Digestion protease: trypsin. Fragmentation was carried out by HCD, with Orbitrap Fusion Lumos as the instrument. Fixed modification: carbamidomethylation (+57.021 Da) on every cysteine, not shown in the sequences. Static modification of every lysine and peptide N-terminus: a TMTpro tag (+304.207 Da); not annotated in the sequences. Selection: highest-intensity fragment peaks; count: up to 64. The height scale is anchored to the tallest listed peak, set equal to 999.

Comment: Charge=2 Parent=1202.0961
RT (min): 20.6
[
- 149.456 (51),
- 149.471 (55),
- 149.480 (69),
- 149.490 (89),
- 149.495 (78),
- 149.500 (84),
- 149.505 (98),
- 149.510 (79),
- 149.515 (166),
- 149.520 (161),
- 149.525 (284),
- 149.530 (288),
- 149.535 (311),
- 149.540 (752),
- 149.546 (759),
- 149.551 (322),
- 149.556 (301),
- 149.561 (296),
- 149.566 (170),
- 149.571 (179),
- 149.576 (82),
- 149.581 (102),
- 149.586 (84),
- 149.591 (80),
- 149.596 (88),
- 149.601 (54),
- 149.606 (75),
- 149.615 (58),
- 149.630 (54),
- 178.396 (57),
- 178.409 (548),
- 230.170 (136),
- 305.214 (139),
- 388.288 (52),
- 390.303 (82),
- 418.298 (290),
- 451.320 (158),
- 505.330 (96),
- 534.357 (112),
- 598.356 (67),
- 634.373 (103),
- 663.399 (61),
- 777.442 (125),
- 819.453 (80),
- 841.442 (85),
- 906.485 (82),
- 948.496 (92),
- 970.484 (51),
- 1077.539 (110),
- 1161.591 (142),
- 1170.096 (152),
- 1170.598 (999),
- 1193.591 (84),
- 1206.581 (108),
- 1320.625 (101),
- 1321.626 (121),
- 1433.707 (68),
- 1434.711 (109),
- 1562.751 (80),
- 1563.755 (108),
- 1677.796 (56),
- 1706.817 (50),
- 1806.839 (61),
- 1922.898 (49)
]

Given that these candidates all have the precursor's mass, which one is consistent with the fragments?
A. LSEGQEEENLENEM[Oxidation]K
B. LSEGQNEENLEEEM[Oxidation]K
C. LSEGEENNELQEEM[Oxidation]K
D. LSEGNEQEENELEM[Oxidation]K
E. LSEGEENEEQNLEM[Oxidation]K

Best fit: A
The number of matched b and y ions is 14 for A, 6 for B, 5 for C, 6 for D and 6 for E.

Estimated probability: 0.99
Fragment ions: cleaved tag 305.21; a1 390.30; b1 418.30; y1 451.32; b2 505.33; y2-CH4SO 534.36; y2 598.36; b3 634.37; y3-CH4SO 663.40; y4-CH4SO 777.44; b5 819.45; y4 841.44; y5-CH4SO 906.49; b6 948.50; y5 970.48; b7 1077.54; p-CH4SO²⁺ 1170.10; p-NH3²⁺ 1193.59; b8 1206.58; b9 1320.63; b9+i 1321.63; b10 1433.71; b10+i 1434.71; b11 1562.75; b11+i 1563.76